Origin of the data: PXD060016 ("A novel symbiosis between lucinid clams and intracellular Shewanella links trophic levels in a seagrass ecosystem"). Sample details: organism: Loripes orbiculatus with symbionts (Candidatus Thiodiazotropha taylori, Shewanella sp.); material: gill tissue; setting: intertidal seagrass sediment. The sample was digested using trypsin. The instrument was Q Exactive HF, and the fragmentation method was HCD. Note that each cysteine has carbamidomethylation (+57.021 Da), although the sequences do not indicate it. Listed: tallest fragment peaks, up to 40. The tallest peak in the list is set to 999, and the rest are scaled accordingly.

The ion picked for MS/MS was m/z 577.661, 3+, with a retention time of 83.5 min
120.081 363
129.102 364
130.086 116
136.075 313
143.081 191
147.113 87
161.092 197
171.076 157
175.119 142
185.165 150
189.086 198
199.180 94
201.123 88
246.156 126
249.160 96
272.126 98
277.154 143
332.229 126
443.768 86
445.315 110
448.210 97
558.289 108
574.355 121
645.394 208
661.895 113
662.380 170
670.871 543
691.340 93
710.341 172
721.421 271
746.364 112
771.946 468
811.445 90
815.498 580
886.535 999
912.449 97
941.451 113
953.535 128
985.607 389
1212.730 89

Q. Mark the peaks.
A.
129.102 y1-H2O
130.086 y1-NH3
147.113 y1
161.092 a2
171.076 b2-H2O
189.086 b2
272.126 b3-H2O
332.229 y3
443.768 y9^2
445.315 y4
574.355 y5
645.394 y6
661.895 y13-H2O^2
662.380 y13-NH3^2
721.421 y14^2
746.364 b7
771.946 y15^2
815.498 y8
886.535 y9
985.607 y10
1212.730 y12

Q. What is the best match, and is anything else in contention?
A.
* STTTQNLVAGLAELGKK (prob. 0.99)